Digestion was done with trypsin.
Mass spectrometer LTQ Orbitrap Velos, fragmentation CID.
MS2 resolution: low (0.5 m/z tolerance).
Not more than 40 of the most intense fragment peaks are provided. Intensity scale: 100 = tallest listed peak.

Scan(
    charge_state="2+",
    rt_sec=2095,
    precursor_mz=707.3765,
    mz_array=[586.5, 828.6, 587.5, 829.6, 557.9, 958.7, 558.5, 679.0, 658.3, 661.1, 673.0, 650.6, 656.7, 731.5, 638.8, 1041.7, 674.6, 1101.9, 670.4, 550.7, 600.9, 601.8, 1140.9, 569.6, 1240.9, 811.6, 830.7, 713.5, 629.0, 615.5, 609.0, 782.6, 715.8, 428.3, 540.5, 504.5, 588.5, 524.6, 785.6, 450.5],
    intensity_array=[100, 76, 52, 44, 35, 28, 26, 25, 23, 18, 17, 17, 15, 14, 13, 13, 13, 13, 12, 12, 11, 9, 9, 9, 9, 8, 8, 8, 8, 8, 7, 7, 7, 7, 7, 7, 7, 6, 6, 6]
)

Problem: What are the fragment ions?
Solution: a(4) at 428.3; y(10)++ at 557.9; y(5)-NH3 at 569.6; y(5) at 586.5; y(11)++ at 615.5; b(7) at 713.5; y(8)-H2O at 811.6; b(8) at 828.6; y(8) at 829.6; y(8) M+1 at 830.7; y(9) at 958.7; b(10) at 1041.7

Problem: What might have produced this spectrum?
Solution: IADREGADVNVVR
Assignment confidence: 99%

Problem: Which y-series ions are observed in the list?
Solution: y5, y8, y9, y10 and y11.